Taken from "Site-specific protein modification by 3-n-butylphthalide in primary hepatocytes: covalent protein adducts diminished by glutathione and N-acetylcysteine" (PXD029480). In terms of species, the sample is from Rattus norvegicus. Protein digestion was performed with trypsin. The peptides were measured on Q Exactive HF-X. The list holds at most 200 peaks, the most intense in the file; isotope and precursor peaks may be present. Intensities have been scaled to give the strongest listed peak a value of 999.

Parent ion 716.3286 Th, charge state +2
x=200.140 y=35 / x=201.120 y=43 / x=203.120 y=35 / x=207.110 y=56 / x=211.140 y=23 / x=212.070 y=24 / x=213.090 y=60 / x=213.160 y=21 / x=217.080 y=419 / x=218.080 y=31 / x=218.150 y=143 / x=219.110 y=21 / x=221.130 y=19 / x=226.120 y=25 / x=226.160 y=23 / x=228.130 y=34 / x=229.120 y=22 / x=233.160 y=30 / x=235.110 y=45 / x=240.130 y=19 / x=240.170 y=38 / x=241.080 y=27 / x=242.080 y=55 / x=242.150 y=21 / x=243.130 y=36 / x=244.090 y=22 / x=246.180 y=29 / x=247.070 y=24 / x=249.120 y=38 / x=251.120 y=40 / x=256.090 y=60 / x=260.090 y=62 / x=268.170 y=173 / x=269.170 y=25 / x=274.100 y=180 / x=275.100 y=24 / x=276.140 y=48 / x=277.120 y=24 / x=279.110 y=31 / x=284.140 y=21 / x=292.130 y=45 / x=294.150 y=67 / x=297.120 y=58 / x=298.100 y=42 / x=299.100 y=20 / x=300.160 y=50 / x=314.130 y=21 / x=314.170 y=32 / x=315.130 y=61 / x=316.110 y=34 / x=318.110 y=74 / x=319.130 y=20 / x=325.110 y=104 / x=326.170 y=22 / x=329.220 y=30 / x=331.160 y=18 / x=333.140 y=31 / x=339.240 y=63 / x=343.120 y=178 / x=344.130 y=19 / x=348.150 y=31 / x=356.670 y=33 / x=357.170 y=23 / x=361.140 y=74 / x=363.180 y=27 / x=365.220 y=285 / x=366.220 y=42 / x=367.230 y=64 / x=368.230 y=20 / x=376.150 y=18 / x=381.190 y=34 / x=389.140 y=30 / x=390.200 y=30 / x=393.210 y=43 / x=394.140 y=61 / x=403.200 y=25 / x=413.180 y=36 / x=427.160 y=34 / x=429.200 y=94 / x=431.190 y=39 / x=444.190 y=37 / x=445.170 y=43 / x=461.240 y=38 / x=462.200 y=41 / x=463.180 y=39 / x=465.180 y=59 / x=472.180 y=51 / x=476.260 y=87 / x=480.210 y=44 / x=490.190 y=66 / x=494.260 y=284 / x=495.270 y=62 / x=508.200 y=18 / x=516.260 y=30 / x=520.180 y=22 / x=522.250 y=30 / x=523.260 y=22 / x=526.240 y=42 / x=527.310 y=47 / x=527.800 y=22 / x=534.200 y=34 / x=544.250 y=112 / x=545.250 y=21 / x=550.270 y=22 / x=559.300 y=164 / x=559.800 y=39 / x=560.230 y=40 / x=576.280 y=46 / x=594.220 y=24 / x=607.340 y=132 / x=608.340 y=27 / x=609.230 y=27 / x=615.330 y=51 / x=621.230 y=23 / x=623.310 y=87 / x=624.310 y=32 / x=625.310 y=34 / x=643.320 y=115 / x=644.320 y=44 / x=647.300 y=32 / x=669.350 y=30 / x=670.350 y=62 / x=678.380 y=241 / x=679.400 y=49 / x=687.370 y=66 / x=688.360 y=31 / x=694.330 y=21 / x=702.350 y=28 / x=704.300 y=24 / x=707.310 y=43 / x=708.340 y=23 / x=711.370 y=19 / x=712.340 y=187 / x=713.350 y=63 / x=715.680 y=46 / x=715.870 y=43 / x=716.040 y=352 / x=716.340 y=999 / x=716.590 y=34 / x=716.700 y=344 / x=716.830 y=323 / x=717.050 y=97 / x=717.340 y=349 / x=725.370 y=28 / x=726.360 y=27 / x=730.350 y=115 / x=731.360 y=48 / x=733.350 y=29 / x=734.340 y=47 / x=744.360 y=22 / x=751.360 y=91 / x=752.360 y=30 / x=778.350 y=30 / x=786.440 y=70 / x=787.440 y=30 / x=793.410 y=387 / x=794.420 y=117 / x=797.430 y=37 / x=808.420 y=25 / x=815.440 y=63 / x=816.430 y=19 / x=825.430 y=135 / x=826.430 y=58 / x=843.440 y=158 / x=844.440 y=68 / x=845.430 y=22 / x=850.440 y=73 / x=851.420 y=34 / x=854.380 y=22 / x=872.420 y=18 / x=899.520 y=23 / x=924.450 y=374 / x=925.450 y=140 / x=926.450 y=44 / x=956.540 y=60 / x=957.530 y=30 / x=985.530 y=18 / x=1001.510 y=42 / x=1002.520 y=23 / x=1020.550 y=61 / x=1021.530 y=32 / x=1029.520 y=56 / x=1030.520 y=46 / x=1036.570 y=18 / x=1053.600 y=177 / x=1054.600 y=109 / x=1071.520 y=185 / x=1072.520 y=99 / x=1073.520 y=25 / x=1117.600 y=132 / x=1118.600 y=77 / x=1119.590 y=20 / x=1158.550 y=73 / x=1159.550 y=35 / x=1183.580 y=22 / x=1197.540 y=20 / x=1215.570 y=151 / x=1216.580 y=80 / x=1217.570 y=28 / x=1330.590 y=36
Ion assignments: 218.150 = y2, 365.220 = y3, 494.260 = y4, 607.340 = y5, 678.380 = y6, 793.410 = y7, 924.450 = y8, 1071.520 = y9, 1158.550 = y10, 1215.570 = y11, 1330.590 = y12, 217.080 = b2, 274.100 = b3, 361.140 = b4, 508.200 = b5, 200.140 = y2-H2O, 201.120 = y2-NH3, 256.090 = b3-H2O, 343.120 = b4-H2O, 490.190 = b5-H2O, 621.230 = b6-H2O, 333.140 = a4, 480.210 = a5, 707.310 = parent-H2O²⁺, 260.090 = internal-DGS, 277.120 = internal-EF, 292.130 = internal-GSF, 314.170 = internal-AIE, 318.110 = internal-MDA, 390.200 = internal-IEF, 394.140 = internal-FMD, 429.200 = internal-DAIE, 461.240 = internal-AIEF, 465.180 = internal-FMDA, 366.220 = y3 iso1, 608.340 = y5 iso1, 794.420 = y7 iso1, 925.450 = y8 iso1, 926.450 = y8 iso2, 1072.520 = y9 iso1, 1073.520 = y9 iso2, 1159.550 = y10 iso1, 1216.580 = y11 iso1
Assignment: TDGSFMDAIEFAK
Match probability: 0.99
Could also be: none found
Formula: C63H94N14O22S | Calculated mass: 1430.6388 Da | Mass error: +2.7 ppm | Backbone bonds with an ion: 11 of 12 | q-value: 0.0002 | Protein: Hydroxyacid-oxoacid transhydrogenase, mitochondrial (Adhfe1, Q4QQW3) | Precursor neutral mass: 1430.643 Da | Specificity: one end was not made by the enzyme